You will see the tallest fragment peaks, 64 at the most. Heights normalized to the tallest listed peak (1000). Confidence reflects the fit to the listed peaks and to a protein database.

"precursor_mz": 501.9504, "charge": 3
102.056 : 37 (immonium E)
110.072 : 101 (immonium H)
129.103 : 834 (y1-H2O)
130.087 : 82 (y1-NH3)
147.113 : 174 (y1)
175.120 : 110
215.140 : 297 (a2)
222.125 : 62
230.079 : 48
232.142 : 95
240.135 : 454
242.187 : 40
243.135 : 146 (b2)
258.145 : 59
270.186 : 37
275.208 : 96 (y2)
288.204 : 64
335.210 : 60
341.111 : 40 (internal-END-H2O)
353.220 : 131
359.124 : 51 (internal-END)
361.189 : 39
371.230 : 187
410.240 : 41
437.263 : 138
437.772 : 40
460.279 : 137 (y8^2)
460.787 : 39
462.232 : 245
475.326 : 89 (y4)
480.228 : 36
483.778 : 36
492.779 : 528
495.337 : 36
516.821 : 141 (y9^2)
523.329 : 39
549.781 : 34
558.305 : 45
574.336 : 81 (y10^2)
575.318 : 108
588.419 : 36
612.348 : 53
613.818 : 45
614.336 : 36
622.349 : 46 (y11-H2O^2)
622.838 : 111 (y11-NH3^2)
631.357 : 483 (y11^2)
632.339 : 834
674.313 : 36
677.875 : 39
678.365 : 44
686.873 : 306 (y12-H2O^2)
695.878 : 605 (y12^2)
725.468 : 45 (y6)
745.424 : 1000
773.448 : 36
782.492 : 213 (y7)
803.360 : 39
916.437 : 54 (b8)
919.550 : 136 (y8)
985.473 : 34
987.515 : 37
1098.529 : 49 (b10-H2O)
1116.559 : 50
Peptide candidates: {"IENDLHGHISLKK": "high, 99%"}
PTMs: none
Intensity explained: 46%
Backbone bonds with an ion: 11 of 12
From protein: Conserved hypothetical Archael protein (MMP1161, Q6LY32)
Protein positions: 93-105
Species: Methanococcus maripaludis
Observed mass: 1502.829 Da
Order not shown by the fragments: S10-L11

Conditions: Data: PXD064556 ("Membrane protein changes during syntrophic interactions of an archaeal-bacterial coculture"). The study's record names Nitratidesulfovibrio vulgaris str. Hildenborough and Methanococcus maripaludis S2. Sample conditions: material: whole cells; medium: CCMA medium, anaerobic, 37 °C; time: stationary phase. The protease used was trypsin. Tandem mass spectra were obtained on Orbitrap Exploris 480 by means of HCD fragmentation.